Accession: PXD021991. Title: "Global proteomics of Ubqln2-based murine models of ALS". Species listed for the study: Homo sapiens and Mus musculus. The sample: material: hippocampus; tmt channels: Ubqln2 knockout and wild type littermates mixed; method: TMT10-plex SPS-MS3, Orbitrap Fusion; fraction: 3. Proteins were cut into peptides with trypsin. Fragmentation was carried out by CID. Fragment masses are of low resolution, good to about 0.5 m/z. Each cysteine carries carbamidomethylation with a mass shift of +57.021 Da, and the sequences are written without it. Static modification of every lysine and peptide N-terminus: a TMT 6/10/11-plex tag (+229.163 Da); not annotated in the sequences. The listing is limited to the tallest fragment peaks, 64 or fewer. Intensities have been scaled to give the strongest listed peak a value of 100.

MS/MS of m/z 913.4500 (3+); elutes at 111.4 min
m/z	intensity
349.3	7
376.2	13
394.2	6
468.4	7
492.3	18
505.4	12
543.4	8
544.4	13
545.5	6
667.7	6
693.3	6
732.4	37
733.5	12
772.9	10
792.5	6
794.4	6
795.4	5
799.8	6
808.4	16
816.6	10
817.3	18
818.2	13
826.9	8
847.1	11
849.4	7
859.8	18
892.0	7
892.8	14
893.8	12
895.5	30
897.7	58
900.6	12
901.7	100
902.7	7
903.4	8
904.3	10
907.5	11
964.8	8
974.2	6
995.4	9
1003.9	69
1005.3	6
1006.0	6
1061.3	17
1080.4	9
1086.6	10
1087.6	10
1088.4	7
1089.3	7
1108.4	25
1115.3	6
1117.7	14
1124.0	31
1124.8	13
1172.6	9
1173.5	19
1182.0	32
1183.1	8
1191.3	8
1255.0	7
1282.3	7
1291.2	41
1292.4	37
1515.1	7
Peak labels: -
Top hit: none found
Observed mass: 2737.328 Da